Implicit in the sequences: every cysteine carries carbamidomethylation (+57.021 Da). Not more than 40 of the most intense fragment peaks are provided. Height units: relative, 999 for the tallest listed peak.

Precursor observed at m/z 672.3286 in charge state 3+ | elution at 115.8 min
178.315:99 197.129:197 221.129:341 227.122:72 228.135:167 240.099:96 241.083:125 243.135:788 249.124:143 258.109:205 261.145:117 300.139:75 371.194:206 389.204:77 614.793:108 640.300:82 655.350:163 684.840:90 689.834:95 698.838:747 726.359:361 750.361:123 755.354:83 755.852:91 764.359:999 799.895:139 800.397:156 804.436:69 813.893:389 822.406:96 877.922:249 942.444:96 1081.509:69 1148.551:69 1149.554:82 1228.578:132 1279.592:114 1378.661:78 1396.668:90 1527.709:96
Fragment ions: 261.145 y2+ +EL | 389.204 y3+ +Q | 249.124 b2+ +TF | 1081.509 b9+ | 1228.578 b10+ +F | 614.793 b10++ | 1396.668 b12+ +PA | 698.838 b12++ | 1527.709 b13+ +M | 764.359 b13++ | 813.893 b14++ +V | 877.922 b15++ +Q | 942.444 b16++ +E | 243.135 y2-H2O+ | 371.194 y3-H2O+ | 1378.661 b12-H2O+ | 689.834 b12-H2O++ | 755.354 b13-H2O++ | 755.852 b13-NH3++ | 221.129 a2+ | 228.135 internal-VQ | 240.099 internal-QE-H2O | 258.109 internal-QE | 300.139 internal-PAM
Proposed peptide: TFNKDGFRDFPAMVQEL (high)
PTMs: none
Elemental formula: C91H135N23O27S
Precursor error: +1.1 ppm
Backbone bonds with an ion: 8 of 16
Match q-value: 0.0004
Species: Homo sapiens
Residues whose order the peaks leave open: T1-F2, N3-D9, P11-A12

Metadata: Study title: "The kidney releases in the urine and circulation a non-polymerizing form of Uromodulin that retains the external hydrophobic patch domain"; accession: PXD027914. Organism of origin: Homo sapiens. Sample conditions: method: Orbitrap Fusion Lumos, chymotrypsin digest, EThcD. Digestion protease: chymotrypsin. Fragmented using HCD.